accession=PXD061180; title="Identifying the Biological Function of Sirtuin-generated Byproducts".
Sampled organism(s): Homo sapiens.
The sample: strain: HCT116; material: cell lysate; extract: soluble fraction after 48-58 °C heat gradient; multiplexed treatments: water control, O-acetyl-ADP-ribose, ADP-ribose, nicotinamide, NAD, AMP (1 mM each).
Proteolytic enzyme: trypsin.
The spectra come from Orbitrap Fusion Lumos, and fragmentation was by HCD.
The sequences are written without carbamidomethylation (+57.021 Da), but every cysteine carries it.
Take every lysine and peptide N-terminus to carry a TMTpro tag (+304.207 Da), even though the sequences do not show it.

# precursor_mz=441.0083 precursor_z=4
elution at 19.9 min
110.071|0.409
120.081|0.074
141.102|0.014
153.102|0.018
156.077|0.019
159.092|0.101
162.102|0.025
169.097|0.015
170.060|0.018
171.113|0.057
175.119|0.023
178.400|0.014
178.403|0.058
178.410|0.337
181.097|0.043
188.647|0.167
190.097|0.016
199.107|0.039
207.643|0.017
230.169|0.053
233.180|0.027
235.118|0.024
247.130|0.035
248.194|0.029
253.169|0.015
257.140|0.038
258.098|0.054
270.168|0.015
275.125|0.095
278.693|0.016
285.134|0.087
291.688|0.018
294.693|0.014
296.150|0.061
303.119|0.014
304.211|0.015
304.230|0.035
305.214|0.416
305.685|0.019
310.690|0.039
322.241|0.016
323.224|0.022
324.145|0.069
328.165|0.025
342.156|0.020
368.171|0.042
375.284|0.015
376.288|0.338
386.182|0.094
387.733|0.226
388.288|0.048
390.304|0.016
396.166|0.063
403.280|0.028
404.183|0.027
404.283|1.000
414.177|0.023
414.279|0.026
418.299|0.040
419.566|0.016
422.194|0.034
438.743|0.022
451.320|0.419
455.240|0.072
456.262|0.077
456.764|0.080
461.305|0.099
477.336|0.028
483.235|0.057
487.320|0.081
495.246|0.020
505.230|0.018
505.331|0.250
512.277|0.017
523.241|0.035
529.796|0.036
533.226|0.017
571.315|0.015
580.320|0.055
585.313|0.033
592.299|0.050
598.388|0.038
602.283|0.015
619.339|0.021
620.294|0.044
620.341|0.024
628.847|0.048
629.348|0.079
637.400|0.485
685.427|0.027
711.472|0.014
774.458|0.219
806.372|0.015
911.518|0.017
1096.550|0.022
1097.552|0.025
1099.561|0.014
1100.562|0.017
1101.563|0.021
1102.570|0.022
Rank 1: VTPTFHHWK
Confidence: 0.99
Elemental formula: C72[13C]14H127N17[15N]4O18
Monoisotopic mass: 1760.0019 Da
Precursor mass error: +1.2 ppm
Share of listed intensity explained: 71%
Bond coverage: 8 of 8
From protein: Sprouty-related, EVH1 domain-containing protein 1 (SPRED1, Q7Z699)
Protein's organism: Homo sapiens
Labelled peaks: imm. H = 110.071; imm. F = 120.081; imm. W = 159.092; int TP-28 = 171.113; int TP-18 = 181.097; int TP = 199.107; int HH-28 = 247.130; int FH-28 = 257.140; int HH = 275.125; int FH = 285.134; int HW-28 = 296.150; cleaved tag = 305.214; y2-17^2+ = 310.690; int HW = 324.145; int TFH-18 = 368.171; a1 = 376.288; int TFH = 386.182; y3^2+ = 387.733; b1 = 404.283; y7^3+ = 419.566; int FHH = 422.194; y1 = 451.320; y4^2+ = 456.262; y4^2+ isotope = 456.764; a2 = 477.336; int PTFH = 483.235; b2-18 = 487.320; b2 = 505.331; int TFHH = 523.241; y5^2+ = 529.796; y6-18^2+ = 571.315; y6^2+ = 580.320; int PTFHH = 620.294; y7^2+ = 628.847; y2 = 637.400; b4-18 = 685.427; y3 = 774.458; int PTFHHW = 806.372; y4 = 911.518